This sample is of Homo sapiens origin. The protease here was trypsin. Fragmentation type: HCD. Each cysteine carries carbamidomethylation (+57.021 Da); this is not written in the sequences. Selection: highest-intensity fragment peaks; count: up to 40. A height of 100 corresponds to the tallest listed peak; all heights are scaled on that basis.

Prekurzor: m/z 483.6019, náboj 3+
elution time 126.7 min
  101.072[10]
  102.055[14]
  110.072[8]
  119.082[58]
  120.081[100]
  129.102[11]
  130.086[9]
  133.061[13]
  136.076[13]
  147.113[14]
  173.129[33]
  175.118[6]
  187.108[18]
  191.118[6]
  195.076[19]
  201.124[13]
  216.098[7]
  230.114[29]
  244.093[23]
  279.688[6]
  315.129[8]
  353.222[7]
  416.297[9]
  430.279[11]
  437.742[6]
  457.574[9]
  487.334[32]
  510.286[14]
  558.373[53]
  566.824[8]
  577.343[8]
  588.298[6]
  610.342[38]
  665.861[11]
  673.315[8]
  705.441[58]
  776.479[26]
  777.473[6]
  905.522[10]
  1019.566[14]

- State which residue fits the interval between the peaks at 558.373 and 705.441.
  With a residue mass of 147.068, phenylalanine (F) matches the gap of 147.068.

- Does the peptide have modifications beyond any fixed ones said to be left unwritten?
  No reportable modification.

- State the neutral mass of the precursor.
  1447.784 Da, from (m/z − 1.00728) × 3.

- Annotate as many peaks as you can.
  - 147.113: y1 +K
- 416.297: y3 +LR
- 487.334: y4 +A
- 558.373: y5 +A
- 279.688: y5 2+
- 705.441: y6 +F
- 353.222: y6 2+
- 776.479: y7 +A
- 905.522: y8 +E
- 1019.566: y9 +N
- 510.286: y9 2+
- 566.824: y10 2+ +L
- 610.342: y11 2+ +S
- 230.114: b2 +TQ
- 673.315: b6
- 129.102: y1-H2O
- 130.086: y1-NH3
- 665.861: y12-NH3 2+
- 173.129: internal-SL-CO
- 201.124: internal-SL
- 216.098: internal-QS
- 244.093: internal-NE
- 315.129: internal-NEA
- 101.072: imm Q
- 102.055: imm E
- 120.081: imm F

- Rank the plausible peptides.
  TQSLNEAFAALRK
ID confidence: confident

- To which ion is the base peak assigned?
  The annotation at m/z 120.081 is imm F, which stands for the immonium ion of phenylalanine.